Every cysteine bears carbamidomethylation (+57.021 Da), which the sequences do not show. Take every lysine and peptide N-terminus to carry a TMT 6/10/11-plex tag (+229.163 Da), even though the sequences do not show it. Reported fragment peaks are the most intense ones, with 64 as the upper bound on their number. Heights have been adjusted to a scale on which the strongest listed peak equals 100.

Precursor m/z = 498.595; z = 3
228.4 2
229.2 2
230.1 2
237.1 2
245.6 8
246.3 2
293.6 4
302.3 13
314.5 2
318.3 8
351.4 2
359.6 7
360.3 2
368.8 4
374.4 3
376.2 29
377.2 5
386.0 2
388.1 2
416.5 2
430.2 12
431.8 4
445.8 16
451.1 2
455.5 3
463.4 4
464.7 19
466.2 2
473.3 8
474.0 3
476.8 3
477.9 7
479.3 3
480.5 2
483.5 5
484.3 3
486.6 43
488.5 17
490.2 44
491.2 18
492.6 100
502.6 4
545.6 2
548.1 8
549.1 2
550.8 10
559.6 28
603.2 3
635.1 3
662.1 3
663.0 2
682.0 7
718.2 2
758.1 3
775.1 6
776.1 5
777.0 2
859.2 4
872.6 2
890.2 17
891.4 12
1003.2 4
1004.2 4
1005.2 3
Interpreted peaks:
mz,ion
376.2,y1 +K
548.1,y3 +GD
318.3,y4 2+ +S
368.8,y5 2+ +T
430.2,b5 2+
559.6,b8 2+ +SGD
464.7,b6-H2O 2+
550.8,b8-H2O 2+
492.6,parent-H2O 3+
377.2,y1 iso1
549.1,y3 iso1
Best hit: YMSFTSGDK
Match confidence: near certain, 98%
Modifications: only the fixed ones
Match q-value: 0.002
Protein: Serine/threonine-protein kinase PAK 3 (Pak3, Q61036)
Location: 152-160
Order taken from the database: Y1-F4, G7-D8

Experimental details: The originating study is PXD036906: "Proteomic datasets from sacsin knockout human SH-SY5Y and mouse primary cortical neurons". The sample comes from Mus musculus. Digest: trypsin. Frag. method: CID. Fragment masses are of low resolution, good to about 0.5 m/z.